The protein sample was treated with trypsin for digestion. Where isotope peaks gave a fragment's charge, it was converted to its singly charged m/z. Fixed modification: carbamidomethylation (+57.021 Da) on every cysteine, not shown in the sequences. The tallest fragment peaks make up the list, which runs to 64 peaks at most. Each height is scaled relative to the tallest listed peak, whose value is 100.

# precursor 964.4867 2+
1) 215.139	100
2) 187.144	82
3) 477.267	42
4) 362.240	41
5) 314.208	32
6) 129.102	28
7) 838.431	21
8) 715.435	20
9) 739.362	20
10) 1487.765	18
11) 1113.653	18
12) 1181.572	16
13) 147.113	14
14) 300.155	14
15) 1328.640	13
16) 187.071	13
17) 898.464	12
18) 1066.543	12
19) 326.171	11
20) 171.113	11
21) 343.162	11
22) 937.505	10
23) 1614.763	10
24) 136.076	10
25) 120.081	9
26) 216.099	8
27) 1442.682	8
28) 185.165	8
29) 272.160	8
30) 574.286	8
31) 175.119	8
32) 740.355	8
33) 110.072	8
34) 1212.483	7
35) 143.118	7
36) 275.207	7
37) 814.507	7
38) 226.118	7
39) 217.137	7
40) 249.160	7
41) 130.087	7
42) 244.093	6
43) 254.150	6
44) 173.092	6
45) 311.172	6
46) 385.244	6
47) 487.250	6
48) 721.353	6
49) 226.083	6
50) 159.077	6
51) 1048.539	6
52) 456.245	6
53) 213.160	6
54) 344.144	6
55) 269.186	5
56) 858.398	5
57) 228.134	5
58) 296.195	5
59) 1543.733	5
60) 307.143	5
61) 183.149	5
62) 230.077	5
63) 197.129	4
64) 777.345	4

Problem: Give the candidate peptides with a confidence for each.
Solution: TLVATNFDEVVFDN(+0.98)SKK
Chance of being right: 0.99
Close rivals: n/a

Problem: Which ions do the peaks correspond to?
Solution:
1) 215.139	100 b2
2) 187.144	82 a2
3) 477.267	42 y4
4) 362.240	41 y3
5) 314.208	32 b3
6) 129.102	28 y1-H2O
7) 838.431	21 y7
8) 715.435	20 ?
9) 739.362	20 y6
10) 1487.765	18 ?
11) 1113.653	18 ?
12) 1181.572	16 y10
13) 147.113	14 y1
14) 300.155	14 ?
15) 1328.640	13 y11
16) 187.071	13 ?
17) 898.464	12 ?
18) 1066.543	12 y9
19) 326.171	11 ?
20) 171.113	11 int VA
21) 343.162	11 ?
22) 937.505	10 y8
23) 1614.763	10 y14
24) 136.076	10 ?
25) 120.081	9 imm. F
26) 216.099	8 int TN
27) 1442.682	8 y12
28) 185.165	8 int LV-CO
29) 272.160	8 int VAT
30) 574.286	8 y5-H2O
31) 175.119	8 ?
32) 740.355	8 ?
33) 110.072	8 ?
34) 1212.483	7 ?
35) 143.118	7 int VA-CO
36) 275.207	7 y2
37) 814.507	7 ?
38) 226.118	7 ?
39) 217.137	7 ?
40) 249.160	7 ?
41) 130.087	7 y1-NH3
42) 244.093	6 ?
43) 254.150	6 int VAT-H2O
44) 173.092	6 int AT
45) 311.172	6 ?
46) 385.244	6 b4
47) 487.250	6 ?
48) 721.353	6 y6-H2O
49) 226.083	6 ?
50) 159.077	6 ?
51) 1048.539	6 y9-H2O
52) 456.245	6 ?
53) 213.160	6 int LV
54) 344.144	6 int DEV
55) 269.186	5 ?
56) 858.398	5 ?
57) 228.134	5 ?
58) 296.195	5 b3-H2O
59) 1543.733	5 y13
60) 307.143	5 ?
61) 183.149	5 ?
62) 230.077	5 ?
63) 197.129	4 b2-H2O
64) 777.345	4 ?

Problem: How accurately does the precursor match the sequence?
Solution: The theoretical value, m/z 964.4860, yields a relative error of +0.7 ppm.

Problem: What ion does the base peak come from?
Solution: mz=215.139; ion=b2; description=the first 2 residues (TL), charge 1+